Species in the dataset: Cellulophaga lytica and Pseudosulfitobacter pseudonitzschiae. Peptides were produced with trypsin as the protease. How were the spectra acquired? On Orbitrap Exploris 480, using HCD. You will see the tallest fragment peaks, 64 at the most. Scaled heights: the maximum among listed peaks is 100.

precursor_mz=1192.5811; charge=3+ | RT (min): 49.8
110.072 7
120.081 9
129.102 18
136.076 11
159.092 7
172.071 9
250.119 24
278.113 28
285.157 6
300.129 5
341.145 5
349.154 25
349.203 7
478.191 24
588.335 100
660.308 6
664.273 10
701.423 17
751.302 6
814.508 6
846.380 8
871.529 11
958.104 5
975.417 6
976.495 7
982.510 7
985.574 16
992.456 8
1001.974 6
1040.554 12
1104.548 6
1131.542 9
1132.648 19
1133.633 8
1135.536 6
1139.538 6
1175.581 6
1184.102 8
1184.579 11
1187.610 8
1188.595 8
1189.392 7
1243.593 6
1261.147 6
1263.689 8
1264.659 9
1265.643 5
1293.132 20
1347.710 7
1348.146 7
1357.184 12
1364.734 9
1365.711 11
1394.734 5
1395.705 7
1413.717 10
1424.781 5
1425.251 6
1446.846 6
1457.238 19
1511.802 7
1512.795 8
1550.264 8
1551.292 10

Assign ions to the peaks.
120.08 is immonium F, 129.10 is y1-18, 136.08 is immonium Y, 159.09 is immonium W, 172.07 is NG internal, 250.12 is a2, 278.11 is b2, 285.16 is NGL internal, 341.15 is PEN internal, 349.15 is b3, 349.20 is y3, 478.19 is b4, 588.34 is y6, 664.27 is b5, 701.42 is y7, 751.30 is b6, 814.51 is y8, 846.38 is b7-18, 871.53 is y9, 975.42 is b8-17, 985.57 is y10, 992.46 is b8, 1132.65 is y11, 1263.69 is y12, 1347.71 is y13-17, 1348.15 is y25-17(2+), 1364.73 is y13, 1511.80 is y14, 1512.80 is y14+i

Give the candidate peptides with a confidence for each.
NYAEWSLQGTM[+15.9949]AEKPENVFTMFNGLIPAATTK, 99%

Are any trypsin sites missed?
No missed cleavages.

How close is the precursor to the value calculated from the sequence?
The error is +2.9 ppm relative to the theoretical m/z of 1192.5777.

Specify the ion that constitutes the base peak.
The identity of the m/z 588.335 peak is y6: the last 6 residues (PAATTK), charge 1+.

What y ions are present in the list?
y3, y6, y7, y8, y9, y10, y11, y12, y13 and y14.